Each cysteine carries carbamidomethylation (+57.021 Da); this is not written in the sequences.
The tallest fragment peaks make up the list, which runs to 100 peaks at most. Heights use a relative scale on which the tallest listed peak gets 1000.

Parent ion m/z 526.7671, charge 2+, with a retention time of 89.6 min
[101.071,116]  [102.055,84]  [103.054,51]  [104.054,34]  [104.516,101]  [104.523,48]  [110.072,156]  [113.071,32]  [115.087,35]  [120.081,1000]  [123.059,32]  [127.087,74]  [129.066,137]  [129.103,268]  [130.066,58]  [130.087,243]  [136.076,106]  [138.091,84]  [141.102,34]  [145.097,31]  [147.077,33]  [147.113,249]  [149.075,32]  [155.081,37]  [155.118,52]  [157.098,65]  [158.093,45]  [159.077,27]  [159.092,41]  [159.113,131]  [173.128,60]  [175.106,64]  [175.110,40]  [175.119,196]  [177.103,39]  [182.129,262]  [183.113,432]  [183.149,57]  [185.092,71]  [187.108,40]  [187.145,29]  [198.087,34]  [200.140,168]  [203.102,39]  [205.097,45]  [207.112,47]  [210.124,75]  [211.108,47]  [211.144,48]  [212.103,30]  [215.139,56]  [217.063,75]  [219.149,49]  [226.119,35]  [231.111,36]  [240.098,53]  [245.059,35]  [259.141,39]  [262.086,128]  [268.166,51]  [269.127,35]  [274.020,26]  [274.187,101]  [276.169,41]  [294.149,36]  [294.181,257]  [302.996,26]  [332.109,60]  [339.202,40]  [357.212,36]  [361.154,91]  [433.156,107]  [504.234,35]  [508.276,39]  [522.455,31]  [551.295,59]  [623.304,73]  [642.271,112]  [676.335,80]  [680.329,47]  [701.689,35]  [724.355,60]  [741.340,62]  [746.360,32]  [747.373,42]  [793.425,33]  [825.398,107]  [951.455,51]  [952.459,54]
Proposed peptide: QVTTDDVFK
Assignment confidence: 99%
Chemical formula: C46H73N11O17; Calculated mass: 1051.5186 Da; Mass error: +1.0 ppm; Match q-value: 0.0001; From protein: Glutaredoxin domain protein (L490_2831, A0ABR4RCJ5); Precursor neutral mass: 1051.520 Da
Identified fragments: 101.071 a1, 120.081 F immonium, 129.103 y1-H2O, 130.087 y1-NH3, 147.113 y1, 200.140 a2, 210.124 b2-H2O, 211.108 b2-NH3, 276.169 y2-H2O, 294.181 y2, 332.109 internal-TDD, 433.156 internal-TTDD, 508.276 y4, 623.304 y5, 642.271 b6-H2O, 724.355 y6, 741.340 b7-H2O, 825.398 y7

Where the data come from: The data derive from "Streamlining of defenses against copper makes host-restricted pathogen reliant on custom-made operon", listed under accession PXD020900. Organism: Bordetella bronchiseptica. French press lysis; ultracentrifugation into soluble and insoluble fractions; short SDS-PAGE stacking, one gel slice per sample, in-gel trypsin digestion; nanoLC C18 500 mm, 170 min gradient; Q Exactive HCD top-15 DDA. Recorded for this sample: material: cells; medium: Stainer-Scholte medium. Protease for the digest: trypsin. Instrument = Q Exactive.